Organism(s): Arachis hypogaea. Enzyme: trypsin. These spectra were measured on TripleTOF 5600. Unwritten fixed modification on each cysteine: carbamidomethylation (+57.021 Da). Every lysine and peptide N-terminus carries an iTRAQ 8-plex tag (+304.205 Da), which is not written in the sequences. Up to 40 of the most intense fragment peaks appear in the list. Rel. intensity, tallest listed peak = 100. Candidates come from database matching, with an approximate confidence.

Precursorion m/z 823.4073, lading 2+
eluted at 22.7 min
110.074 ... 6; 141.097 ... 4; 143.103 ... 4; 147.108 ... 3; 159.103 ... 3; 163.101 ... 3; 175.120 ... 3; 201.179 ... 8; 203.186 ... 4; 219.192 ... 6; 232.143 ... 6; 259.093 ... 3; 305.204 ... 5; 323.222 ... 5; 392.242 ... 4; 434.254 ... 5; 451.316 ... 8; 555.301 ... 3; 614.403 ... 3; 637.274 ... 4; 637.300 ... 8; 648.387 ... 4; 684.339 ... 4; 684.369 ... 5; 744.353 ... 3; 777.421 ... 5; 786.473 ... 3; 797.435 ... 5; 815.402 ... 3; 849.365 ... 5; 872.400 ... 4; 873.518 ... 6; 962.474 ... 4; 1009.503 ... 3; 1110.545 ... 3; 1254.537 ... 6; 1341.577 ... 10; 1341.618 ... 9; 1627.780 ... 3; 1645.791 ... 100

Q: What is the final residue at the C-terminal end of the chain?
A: Arginine (R).

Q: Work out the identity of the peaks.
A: 175.120 y1 +R, 232.143 y2 +G, 637.300 y5 +EFE, 849.365 y7 +PD, 962.474 y8 +L, 392.242 b1 +S, 555.301 b2 +Y, 684.339 b3 +E, 797.435 b4 +L, 1009.503 b6 +PD, 1645.791 p

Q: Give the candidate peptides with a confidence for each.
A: SYELPDEFEGR
Confidence in the match: near certain

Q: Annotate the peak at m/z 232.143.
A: The ion y2 gives the peak at m/z 232.143; it corresponds to the last 2 residues (GR), charge 1+.